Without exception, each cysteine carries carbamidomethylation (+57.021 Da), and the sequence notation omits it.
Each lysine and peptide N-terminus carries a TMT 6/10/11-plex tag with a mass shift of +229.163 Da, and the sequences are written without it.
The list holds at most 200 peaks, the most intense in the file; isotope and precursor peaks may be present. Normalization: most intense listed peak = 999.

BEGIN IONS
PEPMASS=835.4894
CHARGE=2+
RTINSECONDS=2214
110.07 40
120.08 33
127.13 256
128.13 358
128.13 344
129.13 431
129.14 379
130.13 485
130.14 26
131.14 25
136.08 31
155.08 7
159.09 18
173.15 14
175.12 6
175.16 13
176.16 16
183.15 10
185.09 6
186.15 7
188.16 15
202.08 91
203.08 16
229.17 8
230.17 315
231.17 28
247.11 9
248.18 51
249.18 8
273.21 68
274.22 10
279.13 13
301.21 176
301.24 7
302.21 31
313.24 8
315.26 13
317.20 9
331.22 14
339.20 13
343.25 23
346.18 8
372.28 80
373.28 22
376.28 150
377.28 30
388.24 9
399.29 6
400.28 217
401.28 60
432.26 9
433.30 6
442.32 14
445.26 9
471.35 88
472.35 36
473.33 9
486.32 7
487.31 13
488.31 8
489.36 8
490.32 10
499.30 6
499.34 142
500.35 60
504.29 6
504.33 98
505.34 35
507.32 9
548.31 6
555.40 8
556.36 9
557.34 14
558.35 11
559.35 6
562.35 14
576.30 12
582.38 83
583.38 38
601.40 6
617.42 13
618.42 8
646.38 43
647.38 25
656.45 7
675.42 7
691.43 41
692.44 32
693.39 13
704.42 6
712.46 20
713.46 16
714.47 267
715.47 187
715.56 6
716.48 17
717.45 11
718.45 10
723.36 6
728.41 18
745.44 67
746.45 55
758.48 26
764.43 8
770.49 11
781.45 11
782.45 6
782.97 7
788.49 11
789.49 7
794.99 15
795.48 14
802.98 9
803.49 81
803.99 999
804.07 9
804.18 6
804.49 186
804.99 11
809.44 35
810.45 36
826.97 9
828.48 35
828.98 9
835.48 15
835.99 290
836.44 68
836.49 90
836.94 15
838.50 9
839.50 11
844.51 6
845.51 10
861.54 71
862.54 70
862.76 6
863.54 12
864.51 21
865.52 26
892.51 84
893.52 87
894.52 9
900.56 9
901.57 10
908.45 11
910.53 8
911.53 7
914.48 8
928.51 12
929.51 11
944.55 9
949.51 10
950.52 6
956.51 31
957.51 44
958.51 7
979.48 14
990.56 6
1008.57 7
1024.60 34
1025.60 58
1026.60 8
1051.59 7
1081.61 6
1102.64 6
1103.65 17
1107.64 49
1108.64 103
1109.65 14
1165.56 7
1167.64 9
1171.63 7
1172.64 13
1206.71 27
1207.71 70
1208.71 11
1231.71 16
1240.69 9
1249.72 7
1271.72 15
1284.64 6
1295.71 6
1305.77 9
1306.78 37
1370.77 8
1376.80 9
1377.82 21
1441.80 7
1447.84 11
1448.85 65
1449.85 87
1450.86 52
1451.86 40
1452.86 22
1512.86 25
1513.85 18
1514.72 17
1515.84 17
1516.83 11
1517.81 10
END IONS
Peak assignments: [(376.28, "y1"), (504.33, "y2"), (617.42, "y3"), (714.47, "y4"), (861.54, "y5"), (1024.60, "y6"), (1171.63, "y7"), (301.21, "b1"), (400.28, "b2"), (499.34, "b3"), (646.38, "b4"), (809.44, "b5"), (956.51, "b6"), (486.32, "y2-H2O"), (487.31, "y2-NH3"), (844.51, "y5-NH3"), (504.29, "y6-NH3²⁺"), (1107.64, "y7-CH4SO"), (1206.71, "y8-CH4SO"), (1305.77, "y9-CH4SO"), (582.38, "b4-CH4SO"), (745.44, "b5-CH4SO"), (892.51, "b6-CH4SO"), (273.21, "a1"), (372.28, "a2"), (471.35, "a3"), (781.45, "a5"), (928.51, "a6"), (803.49, "precursor-CH4SO²⁺"), (826.97, "precursor-NH3²⁺"), (339.20, "internal PIQ"), (346.18, "internal VVM(+15.99)"), (120.08, "imm(F)"), (136.08, "imm(Y)"), (230.17, "whole tag"), (127.13, "reporter ion"), (128.13, "reporter ion"), (128.13, "reporter ion"), (129.13, "reporter ion"), (129.14, "reporter ion"), (130.13, "reporter ion"), (130.14, "reporter ion"), (131.14, "reporter ion"), (231.17, "whole tag iso1"), (274.22, "a1 iso1"), (302.21, "b1 iso1"), (373.28, "a2 iso1"), (377.28, "y1 iso1"), (401.28, "b2 iso1"), (472.35, "a3 iso1"), (488.31, "y2-NH3 iso1"), (500.35, "b3 iso1"), (505.34, "y2 iso1"), (583.38, "b4-CH4SO iso1"), (618.42, "y3 iso1"), (647.38, "b4 iso1"), (715.47, "y4 iso1"), (716.48, "y4 iso2"), (746.45, "b5-CH4SO iso1"), (782.45, "a5 iso1"), (810.45, "b5 iso1"), (862.54, "y5 iso1"), (863.54, "y5 iso2"), (893.52, "b6-CH4SO iso1"), (894.52, "b6-CH4SO iso2"), (929.51, "a6 iso1")]
Call: AVVM(+15.99)YFPIQK
How sure: 0.99
Mods: oxidation on M4
Monoisotopic mass: 1668.9679 Da
Bonds covered: 9 of 9
Observed mass: 1668.964 Da
Order not shown by the fragments: none

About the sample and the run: Taxonomy: Chryseobacterium sp. P567. A doxycycline-degrading bacterium, Chryseobacterium sp. WX1, was studied to understand the molecular basis of doxycycline degradation. Cells were grown in triplicate in degradation medium with or without doxycycline (50 mg/L) for 24 h, and proteomes were compared by TMT-labelled quantitative proteomics, with the pooled TMT sample fractionated into 14 runs. Recorded for this sample: strain: WX1; material: cells; time: 24 h; medium: doxycycline degradation medium. The peptides come from proteins digested with trypsin. Setup: Orbitrap Exploris 480, HCD.